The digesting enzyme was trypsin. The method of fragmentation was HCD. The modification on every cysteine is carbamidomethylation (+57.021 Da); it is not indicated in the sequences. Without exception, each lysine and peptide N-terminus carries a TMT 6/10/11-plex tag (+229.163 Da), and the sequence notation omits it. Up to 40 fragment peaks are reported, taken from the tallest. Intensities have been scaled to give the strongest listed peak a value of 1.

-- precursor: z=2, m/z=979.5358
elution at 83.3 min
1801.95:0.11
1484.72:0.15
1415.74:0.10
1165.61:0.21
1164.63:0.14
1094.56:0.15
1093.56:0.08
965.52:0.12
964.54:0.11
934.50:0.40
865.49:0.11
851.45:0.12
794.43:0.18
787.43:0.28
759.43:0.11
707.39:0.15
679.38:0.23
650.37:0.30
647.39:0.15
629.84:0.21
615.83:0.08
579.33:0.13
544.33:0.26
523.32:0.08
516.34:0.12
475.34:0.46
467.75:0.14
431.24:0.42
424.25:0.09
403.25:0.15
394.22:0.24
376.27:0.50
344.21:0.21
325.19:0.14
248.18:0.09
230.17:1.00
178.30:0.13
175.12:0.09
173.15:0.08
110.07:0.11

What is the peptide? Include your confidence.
{"NSIYSGLEAFGDVK": "99%"}

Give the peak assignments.
376.27 y1+ +K, 475.34 y2+ +V, 647.39 y4+ +GD, 865.49 y6+ +AF, 344.21 b1+ +N, 431.24 b2+ +S, 544.33 b3+ +I, 707.39 b4+ +Y, 794.43 b5+ +S, 851.45 b6+ +G, 964.54 b7+ +L, 1093.56 b8+ +E, 1164.63 b9+ +A, 403.25 a2+, 516.34 a3+, 230.17 tag ion

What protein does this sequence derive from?
Hydroxymethylglutaryl-CoA synthase, cytoplasmic (HMGCS1, Q01581, Homo sapiens), residues 292 to 305 (shared; other genes: 1).